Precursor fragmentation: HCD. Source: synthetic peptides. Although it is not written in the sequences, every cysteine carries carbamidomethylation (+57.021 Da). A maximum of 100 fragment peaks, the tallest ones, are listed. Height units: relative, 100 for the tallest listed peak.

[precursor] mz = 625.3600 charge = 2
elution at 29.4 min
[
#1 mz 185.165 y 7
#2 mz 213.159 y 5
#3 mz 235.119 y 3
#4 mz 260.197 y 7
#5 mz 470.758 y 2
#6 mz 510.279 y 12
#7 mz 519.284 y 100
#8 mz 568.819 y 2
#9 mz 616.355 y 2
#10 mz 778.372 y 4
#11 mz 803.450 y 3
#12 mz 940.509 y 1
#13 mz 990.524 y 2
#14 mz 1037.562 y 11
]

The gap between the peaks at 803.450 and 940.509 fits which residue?
The residue mass of histidine (H) is 137.059, which matches the gap of 137.059.

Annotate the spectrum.
- 260.197: y2
- 803.450: y7
- 940.509: y8
- 470.758: y8²⁺
- 1037.562: y9
- 519.284: y9²⁺
- 568.819: y10²⁺
- 213.159: b2
- 990.524: b9
- 510.279: y9-H2O²⁺
- 185.165: a2
- 616.355: precursor-H2O²⁺
- 235.119: PH internal

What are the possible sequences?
{"IVPHTEVVDLK": "99%"}

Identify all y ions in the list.
y2, y7, y8, y9 and y10.

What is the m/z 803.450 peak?
The signal at m/z 803.450 corresponds to y7, namely the last 7 residues (TEVVDLK), charge 1+.